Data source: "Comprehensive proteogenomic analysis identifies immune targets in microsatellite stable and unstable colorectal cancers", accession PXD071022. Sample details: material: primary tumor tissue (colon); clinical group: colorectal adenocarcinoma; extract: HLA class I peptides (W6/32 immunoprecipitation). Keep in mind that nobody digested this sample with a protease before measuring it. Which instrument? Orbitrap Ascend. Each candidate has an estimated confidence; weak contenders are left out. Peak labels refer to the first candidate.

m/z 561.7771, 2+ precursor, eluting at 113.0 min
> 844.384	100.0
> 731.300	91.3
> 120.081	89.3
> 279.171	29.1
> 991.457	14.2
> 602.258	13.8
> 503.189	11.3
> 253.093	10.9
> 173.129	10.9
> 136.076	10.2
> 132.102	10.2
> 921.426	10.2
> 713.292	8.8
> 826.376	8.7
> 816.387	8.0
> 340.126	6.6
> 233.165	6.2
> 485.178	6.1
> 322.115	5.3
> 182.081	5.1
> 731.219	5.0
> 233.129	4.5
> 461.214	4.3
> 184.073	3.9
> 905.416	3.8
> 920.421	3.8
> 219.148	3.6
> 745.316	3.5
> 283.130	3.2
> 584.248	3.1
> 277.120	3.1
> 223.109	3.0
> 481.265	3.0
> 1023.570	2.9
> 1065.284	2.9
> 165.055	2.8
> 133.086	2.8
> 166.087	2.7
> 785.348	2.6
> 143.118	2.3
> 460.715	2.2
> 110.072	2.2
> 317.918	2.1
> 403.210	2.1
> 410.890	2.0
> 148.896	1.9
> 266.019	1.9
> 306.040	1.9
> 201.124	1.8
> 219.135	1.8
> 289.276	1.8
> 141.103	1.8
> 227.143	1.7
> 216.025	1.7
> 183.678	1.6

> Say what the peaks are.
132.102 (y1), 279.171 (y2), 253.093 (b2), 340.126 (b3), 503.189 (b4), 602.258 (b5), 731.300 (b6), 844.384 (b7), 991.457 (b8), 322.115 (b3-H2O), 485.178 (b4-H2O), 584.248 (b5-H2O), 713.292 (b6-H2O), 826.376 (b7-H2O), 816.387 (a7), 110.072 (H immonium), 120.081 (F immonium), 136.076 (Y immonium)

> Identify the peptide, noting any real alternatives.
* DHSYVELFL [secure]

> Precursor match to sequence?
Theoretical m/z = 561.7769, thus error = +0.3 ppm.